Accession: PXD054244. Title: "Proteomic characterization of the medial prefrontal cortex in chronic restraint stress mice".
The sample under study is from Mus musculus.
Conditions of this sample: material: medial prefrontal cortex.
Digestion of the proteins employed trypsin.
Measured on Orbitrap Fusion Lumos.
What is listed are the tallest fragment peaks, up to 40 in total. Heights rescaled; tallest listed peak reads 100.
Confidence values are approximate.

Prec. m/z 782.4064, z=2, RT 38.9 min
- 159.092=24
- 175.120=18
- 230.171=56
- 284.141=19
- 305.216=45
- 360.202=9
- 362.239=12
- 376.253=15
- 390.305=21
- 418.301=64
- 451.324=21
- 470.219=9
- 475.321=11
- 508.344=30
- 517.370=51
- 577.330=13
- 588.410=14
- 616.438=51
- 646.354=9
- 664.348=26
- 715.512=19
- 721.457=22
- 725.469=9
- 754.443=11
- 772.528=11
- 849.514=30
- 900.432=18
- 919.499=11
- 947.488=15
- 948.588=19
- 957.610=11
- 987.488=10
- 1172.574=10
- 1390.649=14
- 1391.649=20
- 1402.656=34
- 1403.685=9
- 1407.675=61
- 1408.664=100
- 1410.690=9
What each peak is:
y1: 175.120
y4: 360.202
y8: 900.432
y9: 987.488
y12: 1172.574
b4: 577.330
b5: 664.348
b7: 947.488
b5-18: 646.354
a7: 919.499
W immonium: 159.092
whole tag: 305.216
Proposed peptide: [TMTpro]-SGGASPWWAAGGR (secure, 99%)
Formula: C64[13C]7H103N19[15N]2O19
Theoretical neutral mass: 1562.7915 Da
Error: +4.3 ppm
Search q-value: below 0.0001
Taxon: Mus musculus
Neutral mass: 1562.798 Da
Residues whose order the peaks leave open: G2-A4, P6-W7, W8-A9, A10-G12
Probable co-eluting peptide: [TMTpro]-LVVVGAGGVGK[TMTpro] [z=2] - y1 451.324, y2 508.344, b2 517.370, b3 616.438, b4 715.512, y5 721.457, b5 772.528, y7 849.514, y8 948.588, b8 957.610